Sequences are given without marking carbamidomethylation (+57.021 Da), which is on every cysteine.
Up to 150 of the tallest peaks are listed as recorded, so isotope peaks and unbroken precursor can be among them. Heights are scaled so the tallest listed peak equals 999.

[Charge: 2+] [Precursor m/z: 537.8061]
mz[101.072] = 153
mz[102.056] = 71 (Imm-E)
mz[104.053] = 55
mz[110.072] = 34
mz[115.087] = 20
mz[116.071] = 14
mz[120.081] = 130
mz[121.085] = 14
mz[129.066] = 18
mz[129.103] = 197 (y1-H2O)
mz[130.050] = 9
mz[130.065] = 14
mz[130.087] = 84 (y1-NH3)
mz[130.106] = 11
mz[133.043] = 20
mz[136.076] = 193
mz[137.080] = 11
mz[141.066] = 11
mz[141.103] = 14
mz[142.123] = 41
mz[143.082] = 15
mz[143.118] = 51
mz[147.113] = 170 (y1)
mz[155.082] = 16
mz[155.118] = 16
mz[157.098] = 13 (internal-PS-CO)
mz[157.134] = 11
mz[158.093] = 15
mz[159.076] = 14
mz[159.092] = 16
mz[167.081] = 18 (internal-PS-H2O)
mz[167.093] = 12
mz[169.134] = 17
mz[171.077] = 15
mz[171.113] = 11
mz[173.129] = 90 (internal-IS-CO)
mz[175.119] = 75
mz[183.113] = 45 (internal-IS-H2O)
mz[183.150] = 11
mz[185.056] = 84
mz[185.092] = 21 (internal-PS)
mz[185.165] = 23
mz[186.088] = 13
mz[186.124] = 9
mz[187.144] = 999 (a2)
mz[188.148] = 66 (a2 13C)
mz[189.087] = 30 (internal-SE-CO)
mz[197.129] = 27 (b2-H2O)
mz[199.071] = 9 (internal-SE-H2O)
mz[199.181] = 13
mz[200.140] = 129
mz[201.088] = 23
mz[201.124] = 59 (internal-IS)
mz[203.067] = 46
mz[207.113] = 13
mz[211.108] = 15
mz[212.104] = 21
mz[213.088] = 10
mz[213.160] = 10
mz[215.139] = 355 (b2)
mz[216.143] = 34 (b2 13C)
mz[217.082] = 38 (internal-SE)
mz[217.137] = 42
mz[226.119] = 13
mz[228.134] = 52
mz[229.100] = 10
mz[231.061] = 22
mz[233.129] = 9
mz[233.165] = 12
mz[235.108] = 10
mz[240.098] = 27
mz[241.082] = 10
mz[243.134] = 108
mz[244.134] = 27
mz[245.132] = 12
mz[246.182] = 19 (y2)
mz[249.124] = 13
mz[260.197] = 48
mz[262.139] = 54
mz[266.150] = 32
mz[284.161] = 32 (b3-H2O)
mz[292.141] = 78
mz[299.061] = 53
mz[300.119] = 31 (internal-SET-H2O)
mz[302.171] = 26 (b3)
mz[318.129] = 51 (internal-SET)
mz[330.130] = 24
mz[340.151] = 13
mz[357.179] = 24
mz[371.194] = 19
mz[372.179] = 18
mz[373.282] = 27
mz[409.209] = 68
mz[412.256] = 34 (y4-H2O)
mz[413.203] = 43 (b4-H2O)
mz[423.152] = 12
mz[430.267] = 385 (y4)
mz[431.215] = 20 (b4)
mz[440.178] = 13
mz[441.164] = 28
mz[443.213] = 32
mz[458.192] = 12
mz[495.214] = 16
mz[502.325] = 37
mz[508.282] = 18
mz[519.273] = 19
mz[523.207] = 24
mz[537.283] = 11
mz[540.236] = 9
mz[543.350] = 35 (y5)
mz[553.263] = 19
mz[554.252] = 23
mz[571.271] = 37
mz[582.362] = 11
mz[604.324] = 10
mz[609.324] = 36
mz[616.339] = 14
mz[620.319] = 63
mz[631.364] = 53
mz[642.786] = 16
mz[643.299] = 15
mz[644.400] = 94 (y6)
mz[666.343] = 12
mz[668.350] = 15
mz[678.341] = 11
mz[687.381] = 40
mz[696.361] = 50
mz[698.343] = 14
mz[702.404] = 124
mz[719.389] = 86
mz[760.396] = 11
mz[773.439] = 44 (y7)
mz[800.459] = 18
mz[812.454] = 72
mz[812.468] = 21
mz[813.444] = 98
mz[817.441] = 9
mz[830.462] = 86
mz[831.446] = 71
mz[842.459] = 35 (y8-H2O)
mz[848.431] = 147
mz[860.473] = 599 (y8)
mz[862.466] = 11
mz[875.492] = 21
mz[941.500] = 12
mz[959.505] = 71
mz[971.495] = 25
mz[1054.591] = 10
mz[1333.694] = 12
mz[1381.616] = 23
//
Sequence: TISETLPSVK
How sure: almost certain
Modifications: none; Chemical formula: C47H83N11O17; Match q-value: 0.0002; Protein match: Uncharacterized protein (Tb06.4M18.340, Q584U7); Position in protein: 116-125; Organism: Trypanosoma brucei

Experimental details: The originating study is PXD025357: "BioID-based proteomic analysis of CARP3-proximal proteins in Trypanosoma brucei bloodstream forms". Material from Trypanosoma brucei was analysed. Experimental condition: material: cells; time: bloodstream form. The protein sample was treated with trypsin for digestion. Acquisition instrument: Q Exactive. These are deconvoluted peaks, so an ion of higher charge, the precursor included, can appear at its 1+ m/z.